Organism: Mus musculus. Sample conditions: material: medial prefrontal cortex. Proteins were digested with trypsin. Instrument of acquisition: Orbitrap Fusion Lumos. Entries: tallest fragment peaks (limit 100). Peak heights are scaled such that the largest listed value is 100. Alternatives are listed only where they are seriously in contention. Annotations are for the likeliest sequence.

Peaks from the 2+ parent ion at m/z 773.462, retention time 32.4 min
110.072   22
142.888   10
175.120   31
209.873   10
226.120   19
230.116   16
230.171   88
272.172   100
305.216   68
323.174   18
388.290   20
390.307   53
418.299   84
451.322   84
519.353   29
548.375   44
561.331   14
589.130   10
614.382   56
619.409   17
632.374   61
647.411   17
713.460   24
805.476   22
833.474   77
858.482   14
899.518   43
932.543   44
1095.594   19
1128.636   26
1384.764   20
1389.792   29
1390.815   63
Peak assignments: y1 +K(+304.21) = 451.32, y2 +Y = 614.38, y3 +V = 713.46, y5 +GE = 899.52, y7 +TQ = 1128.64, b1 +(+304.21)-L = 418.30, b2 +T = 519.35, b3 +Q = 647.41, b5 +GE = 833.47, b6 +V = 932.54, b7 +Y = 1095.59, a1 = 390.31, a3 = 619.41, a5 = 805.48, internal TQ = 230.12, cleaved tag = 305.22
Best candidate: (+304.21)-LTQGEVYK(+304.21) [confident, 99%]
Mods: a TMTpro tag on the N-terminus and a TMTpro tag on K8 | Calculated monoisotopic mass: 1544.9059 Da | Source protein: Fatty acid synthase (Fasn, P19096) | Order not shown by the fragments: G4-E5